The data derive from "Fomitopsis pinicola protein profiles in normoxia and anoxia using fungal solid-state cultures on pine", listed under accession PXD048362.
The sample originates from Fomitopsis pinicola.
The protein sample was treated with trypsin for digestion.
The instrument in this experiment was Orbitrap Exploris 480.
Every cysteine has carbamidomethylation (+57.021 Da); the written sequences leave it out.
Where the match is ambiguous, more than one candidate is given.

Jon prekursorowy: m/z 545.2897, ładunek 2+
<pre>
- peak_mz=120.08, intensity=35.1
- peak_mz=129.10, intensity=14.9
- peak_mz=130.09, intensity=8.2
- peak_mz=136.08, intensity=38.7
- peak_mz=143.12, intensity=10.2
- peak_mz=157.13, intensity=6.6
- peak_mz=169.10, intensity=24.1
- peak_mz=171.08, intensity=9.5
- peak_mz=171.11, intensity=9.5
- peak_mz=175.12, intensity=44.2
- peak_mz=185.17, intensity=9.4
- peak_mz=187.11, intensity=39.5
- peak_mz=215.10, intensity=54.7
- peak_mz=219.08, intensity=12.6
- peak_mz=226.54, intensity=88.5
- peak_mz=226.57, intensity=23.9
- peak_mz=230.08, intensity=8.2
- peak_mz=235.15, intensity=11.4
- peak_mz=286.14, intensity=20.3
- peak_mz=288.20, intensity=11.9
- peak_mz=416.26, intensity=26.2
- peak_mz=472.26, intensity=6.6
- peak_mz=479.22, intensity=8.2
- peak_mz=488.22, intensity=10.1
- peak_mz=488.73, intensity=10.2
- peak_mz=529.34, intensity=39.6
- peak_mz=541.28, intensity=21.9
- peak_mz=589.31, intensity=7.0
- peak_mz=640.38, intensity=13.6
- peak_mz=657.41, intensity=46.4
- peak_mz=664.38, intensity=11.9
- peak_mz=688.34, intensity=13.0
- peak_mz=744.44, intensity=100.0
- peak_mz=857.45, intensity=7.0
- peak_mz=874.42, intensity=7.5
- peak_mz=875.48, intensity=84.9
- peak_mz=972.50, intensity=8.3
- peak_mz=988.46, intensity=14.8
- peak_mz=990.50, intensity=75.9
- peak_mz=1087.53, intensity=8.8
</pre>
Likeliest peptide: VDMSQIQLR
Estimated confidence: secure
Modified residues: none
Calculated mass: 1088.5648 Da
Backbone bonds with an ion: 8 of 8
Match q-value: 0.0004
Precursor neutral mass: 1088.565 Da
Annotated peaks:
175.12 → y(1)
187.11 → a(2)
215.10 → b(2)
219.08 → int(MS)
288.20 → y(2)
416.26 → y(3)
529.34 → y(4)
640.38 → y(5)-NH3
657.41 → y(5)
744.44 → y(6)
875.48 → y(7)
972.50 → y(8)-H2O
990.50 → y(8)
Further peaks fit a co-eluting peptide: LGDVYVNDAFGTAHR [z=3] - b(2) 171.11, b(3) 286.14, y(5) 541.28, y(9) 988.46, y(10) 1087.53